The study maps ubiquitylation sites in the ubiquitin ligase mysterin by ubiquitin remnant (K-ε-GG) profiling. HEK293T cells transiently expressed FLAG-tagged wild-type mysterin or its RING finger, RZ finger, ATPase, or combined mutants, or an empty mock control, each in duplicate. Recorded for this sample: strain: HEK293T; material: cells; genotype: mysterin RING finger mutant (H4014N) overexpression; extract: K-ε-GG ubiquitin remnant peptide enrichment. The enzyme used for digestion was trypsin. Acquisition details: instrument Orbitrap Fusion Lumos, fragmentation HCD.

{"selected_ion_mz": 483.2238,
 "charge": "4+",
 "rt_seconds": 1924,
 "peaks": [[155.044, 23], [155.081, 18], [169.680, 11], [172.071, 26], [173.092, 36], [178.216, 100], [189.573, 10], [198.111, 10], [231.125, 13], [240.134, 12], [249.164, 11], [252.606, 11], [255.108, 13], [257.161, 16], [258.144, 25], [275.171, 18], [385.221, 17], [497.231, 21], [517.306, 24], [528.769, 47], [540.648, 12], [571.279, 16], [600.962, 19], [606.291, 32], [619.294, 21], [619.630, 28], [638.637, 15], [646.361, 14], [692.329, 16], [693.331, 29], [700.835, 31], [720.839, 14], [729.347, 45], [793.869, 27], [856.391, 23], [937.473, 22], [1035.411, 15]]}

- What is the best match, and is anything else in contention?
  GNTAEGC[+57.0215]VHETQEK[+114.0429]QK
Confidence in the match: 99%

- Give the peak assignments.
  m/z 155.044: b2-NH3
m/z 172.071: b2
m/z 255.108: b3-H2O
m/z 257.161: y2-H2O
m/z 258.144: y2-NH3
m/z 275.171: y2
m/z 517.306: y3
m/z 571.279: y8++
m/z 646.361: y4
m/z 692.329: y10-NH3++
m/z 700.835: y10++
m/z 720.839: y11-NH3++
m/z 729.347: y11++
m/z 793.869: y12++

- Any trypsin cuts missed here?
  Zero.